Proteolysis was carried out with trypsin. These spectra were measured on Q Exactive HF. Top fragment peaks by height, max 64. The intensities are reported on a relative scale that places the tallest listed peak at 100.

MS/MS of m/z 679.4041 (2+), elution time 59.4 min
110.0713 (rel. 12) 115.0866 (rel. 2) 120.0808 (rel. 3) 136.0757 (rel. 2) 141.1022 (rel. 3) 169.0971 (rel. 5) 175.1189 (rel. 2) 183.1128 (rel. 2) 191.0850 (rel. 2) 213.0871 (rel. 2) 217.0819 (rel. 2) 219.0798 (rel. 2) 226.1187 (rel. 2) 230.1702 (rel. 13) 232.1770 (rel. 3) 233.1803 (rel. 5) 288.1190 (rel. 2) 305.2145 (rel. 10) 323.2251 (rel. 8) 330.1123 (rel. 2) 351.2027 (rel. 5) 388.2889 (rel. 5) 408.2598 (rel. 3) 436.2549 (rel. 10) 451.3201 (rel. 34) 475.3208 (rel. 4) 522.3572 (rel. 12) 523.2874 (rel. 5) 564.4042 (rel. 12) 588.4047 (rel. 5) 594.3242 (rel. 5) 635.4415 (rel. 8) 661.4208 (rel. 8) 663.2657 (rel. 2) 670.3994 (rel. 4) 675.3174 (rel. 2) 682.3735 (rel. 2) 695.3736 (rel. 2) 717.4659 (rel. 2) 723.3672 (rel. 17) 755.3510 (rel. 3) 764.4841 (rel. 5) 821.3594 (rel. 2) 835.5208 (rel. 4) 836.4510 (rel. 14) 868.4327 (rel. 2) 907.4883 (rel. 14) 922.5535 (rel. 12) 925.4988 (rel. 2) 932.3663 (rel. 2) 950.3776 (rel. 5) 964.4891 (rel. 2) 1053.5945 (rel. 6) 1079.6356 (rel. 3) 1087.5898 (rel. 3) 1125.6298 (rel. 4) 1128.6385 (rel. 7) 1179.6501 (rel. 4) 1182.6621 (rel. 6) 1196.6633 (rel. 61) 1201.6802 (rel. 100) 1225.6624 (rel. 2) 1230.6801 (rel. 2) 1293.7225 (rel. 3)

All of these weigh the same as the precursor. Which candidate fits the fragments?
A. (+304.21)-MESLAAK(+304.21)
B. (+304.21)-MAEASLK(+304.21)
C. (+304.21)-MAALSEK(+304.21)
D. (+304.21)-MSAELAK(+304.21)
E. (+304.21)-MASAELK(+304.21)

Best fit: D

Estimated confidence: 99%
Marked peaks:
- int(SAE), 288.1190
- tag ion, 305.2145
- a1, 408.2598
- b1, 436.2549
- y1, 451.3201
- y2, 522.3572
- b2, 523.2874
- b3, 594.3242
- y3, 635.4415
- precursor-H2O 2+, 670.3994
- a4, 695.3736
- b4, 723.3672
- y4, 764.4841
- y5, 835.5208
- b5, 836.4510
- b6, 907.4883
- y6, 922.5535